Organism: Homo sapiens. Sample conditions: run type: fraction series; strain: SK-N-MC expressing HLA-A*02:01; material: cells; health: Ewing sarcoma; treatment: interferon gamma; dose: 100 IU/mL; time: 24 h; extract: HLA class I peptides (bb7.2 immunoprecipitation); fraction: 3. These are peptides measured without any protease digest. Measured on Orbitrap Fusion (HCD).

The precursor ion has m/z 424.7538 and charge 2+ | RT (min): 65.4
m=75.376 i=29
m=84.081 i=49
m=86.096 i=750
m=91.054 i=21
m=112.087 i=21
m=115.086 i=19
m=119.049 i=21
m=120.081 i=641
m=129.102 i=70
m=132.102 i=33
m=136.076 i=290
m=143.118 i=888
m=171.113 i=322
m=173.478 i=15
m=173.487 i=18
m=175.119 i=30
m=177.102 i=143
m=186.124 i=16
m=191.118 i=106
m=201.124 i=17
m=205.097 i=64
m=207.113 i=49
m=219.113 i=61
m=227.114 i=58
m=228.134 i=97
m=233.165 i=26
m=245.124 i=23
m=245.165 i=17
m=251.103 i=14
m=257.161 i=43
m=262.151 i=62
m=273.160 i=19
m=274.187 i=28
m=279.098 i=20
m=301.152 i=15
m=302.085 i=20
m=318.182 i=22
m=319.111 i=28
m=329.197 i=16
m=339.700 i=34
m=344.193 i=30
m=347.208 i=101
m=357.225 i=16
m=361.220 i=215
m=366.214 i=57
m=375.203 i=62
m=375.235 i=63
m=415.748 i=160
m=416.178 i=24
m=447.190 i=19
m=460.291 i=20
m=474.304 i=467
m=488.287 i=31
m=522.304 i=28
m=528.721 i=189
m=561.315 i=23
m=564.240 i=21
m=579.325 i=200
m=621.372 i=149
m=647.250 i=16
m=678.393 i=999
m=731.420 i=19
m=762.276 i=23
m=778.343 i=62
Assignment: GLGFISRV, 0.99
Bonds covered: 6 of 7 | From protein: Unconventional myosin-Va (MYO5A, Q9Y4I1) | Position in protein: 1848-1855 | Neutral mass: 847.493 Da | Order taken from the database: G1-L2
Ions assigned: 86.10 is immonium L/I | 112.09 is immonium R-NH3 | 120.08 is immonium F | 143.12 is a2 | 171.11 is b2 | 177.10 is internal-GF-CO | 201.12 is internal-IS | 205.10 is internal-GF | 228.13 is b3 | 257.16 is y2-NH3 | 274.19 is y2 | 318.18 is internal-LGF | 339.70 is y6++ | 344.19 is y3-NH3 | 347.21 is a4 | 357.23 is internal-ISR | 361.22 is y3 | 366.21 is b7++ | 375.20 is b4 | 415.75 is precursor-H2O++ | 460.29 is a5 | 474.30 is y4 | 488.29 is b5 | 621.37 is y5 | 678.39 is y6 | 731.42 is b7